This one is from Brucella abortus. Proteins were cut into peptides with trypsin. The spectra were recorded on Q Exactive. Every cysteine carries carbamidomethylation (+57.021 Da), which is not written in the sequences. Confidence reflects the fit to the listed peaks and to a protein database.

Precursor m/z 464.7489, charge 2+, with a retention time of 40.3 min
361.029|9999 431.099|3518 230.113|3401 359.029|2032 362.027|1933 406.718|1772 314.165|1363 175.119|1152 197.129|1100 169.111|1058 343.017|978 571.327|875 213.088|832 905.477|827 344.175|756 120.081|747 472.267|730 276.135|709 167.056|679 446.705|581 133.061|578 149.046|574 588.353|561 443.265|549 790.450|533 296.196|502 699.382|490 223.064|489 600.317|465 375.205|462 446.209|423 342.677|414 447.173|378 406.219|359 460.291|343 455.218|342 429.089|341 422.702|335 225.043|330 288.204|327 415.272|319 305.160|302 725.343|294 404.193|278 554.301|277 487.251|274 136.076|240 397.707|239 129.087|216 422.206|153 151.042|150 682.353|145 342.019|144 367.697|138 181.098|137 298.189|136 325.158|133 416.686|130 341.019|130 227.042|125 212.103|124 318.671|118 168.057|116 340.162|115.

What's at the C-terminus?
Asparagine (N)

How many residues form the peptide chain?
8 residues.

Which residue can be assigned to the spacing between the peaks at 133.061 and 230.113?
A residue mass of 97.053, that of proline (P), matches the observed gap of 97.052.

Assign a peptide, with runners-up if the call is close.
VPVFQQPN (high)

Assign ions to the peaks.
120.08 (imm. F) | 133.06 (y_1) | 197.13 (b_2) | 212.10 (y_2-H2O) | 213.09 (y_2-NH3) | 230.11 (y_2) | 296.20 (b_3) | 340.16 (y_3-H2O) | 415.27 (a_4) | 443.27 (b_4) | 554.30 (b_5-NH3) | 571.33 (b_5) | 682.35 (b_6-NH3) | 699.38 (b_6)